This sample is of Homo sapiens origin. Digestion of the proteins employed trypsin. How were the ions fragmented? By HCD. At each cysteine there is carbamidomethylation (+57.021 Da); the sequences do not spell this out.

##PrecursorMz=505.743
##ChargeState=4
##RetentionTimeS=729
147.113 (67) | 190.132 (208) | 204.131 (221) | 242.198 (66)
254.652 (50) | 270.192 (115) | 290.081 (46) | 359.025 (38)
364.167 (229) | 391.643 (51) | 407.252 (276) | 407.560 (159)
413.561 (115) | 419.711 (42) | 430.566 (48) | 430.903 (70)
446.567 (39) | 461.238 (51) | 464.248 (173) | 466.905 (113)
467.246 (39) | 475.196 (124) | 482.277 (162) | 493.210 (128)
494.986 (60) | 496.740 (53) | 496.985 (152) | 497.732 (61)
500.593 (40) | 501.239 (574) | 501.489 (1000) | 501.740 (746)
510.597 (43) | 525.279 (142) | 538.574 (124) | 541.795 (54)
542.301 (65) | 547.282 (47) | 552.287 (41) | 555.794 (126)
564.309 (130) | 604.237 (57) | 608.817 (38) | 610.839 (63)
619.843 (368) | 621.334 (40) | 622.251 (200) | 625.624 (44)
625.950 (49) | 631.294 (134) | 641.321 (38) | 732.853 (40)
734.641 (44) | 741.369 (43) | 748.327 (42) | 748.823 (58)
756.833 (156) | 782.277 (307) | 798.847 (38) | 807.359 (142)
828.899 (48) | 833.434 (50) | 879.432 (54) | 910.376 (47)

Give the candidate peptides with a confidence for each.
RIHTGERPYKCEECGK (90%)

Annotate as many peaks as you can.
y(1) at 147.113 | y(2) at 204.131 | a(2) at 242.198 | b(4)^2 at 254.652 | b(2) at 270.192 | int CE at 290.081 | y(3) at 364.167 | y(6)^2 at 391.643 | b(3) at 407.252 | b(10)^3 at 413.561 | b(11)^3 at 466.905 | y(4)-18 at 475.196 | y(4) at 493.210 | prec-18^4 at 501.239 | prec-17^4 at 501.489 | prec-17^4+i at 501.740 | y(13)^3 at 538.574 | b(9)-17^2 at 547.282 | b(9)^2 at 555.794 | y(5)-18 at 604.237 | b(10)-18^2 at 610.839 | b(10)^2 at 619.843 | y(5) at 622.251 | y(12)-17^2 at 748.327 | y(12)-17^2+i at 748.823 | y(12)^2 at 756.833 | y(6) at 782.277 | y(13)-17^2 at 798.847 | y(13)^2 at 807.359 | b(13)^2 at 828.899 | b(7)-17 at 833.434 | y(7) at 910.376